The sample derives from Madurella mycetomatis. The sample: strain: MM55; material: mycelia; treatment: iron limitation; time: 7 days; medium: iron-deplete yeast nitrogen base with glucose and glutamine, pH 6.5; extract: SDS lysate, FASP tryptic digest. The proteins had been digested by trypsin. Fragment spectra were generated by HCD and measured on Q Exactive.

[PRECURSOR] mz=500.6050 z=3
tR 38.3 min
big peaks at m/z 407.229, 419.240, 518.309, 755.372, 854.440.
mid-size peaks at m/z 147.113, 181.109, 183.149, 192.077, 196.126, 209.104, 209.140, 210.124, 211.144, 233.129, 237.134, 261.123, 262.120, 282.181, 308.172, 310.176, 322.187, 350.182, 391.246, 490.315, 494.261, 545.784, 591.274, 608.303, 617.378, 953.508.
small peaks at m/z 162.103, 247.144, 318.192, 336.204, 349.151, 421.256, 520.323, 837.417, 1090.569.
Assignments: 147.113 [y(1) +K] | 310.176 [y(2) +Y] | 407.229 [y(3) +P] | 494.261 [y(4) +S] | 608.303 [y(5) +N] | 755.372 [y(6) +F] | 854.440 [y(7) +V] | 953.508 [y(8) +V] | 1090.569 [y(9) +H] | 545.784 [y(9)^2+] | 591.274 [y(5)-NH3] | 837.417 [y(7)-NH3] | 282.181 [internal-APL] | 308.172 [internal-AHV] | 322.187 [internal-LAH] | 336.204 [internal-HVV] | 349.151 [internal-FNS] | 419.240 [internal-PLAH] | 421.256 [internal-LAHV] | 518.309 [internal-PLAHV] | 617.378 [internal-PLAHVV]
Proposed sequence: GAPLAHVVFNSPYK
Match confidence: 99%
Not ruled out: n/a
Elemental formula: C71H106N18O18
Precursor error: -0.1 ppm
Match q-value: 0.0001
Taxon: Madurella mycetomatis